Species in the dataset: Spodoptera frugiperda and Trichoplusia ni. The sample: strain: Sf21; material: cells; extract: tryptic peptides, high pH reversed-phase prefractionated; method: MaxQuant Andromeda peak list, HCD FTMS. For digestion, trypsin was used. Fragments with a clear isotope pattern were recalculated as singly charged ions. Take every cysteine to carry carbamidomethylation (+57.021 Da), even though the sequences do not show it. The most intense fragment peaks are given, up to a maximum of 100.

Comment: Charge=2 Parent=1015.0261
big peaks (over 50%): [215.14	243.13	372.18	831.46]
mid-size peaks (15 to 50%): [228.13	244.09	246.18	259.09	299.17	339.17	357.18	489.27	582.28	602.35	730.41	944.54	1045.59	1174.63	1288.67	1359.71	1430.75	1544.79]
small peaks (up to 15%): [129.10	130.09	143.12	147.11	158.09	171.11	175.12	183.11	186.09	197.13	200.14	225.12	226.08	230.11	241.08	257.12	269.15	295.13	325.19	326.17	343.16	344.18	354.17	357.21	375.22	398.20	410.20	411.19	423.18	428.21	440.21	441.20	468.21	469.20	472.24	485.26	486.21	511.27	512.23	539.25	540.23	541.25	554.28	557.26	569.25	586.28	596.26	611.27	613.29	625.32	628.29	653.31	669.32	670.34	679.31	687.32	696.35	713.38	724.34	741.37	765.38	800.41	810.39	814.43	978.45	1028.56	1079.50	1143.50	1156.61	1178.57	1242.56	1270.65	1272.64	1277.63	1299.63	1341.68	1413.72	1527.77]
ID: IEELNAANETITQLNEVK - high, 99%
PTMs: none | Molecular formula: C86H145N23O33 | Theoretical neutral mass: 2028.0375 Da | Cleavages seen: 16 of 17 | Source protein: Nucleoprotein TPR (LOC118272707, A0A9R0D9F8)
What each peak is: 147.11 y1, 246.18 y2, 375.22 y3, 489.27 y4, 602.35 y5, 730.41 y6, 831.46 y7, 944.54 y8, 1045.59 y9, 1174.63 y10, 1288.67 y11, 1359.71 y12, 1430.75 y13, 1544.79 y14, 243.13 b2, 372.18 b3, 485.26 b4, 670.34 b6, 741.37 b7, 1299.63 b12, 129.10 y1-H2O, 130.09 y1-NH3, 357.21 y3-H2O, 472.24 y4-NH3, 713.38 y6-NH3, 814.43 y7-NH3, 1028.56 y9-NH3, 1156.61 y10-H2O, 1413.72 y13-NH3, 1527.77 y14-NH3, 225.12 b2-H2O, 354.17 b3-H2O, 582.28 b5-NH3, 653.31 b6-NH3, 724.34 b7-NH3, 215.14 a2, 344.18 a3, 158.09 internal NA-CO, 186.09 internal NA, 200.14 internal LN-CO, 226.08 internal NE-H2O, 228.13 internal LN, 230.11 internal TQ, 241.08 internal EE-H2O, 244.09 internal NE, 257.12 internal NAA, 259.09 internal EE, 299.17 internal LNA, 339.17 internal ELN-H2O, 343.16 internal NEV, 357.18 internal ELN, 428.21 internal ELNA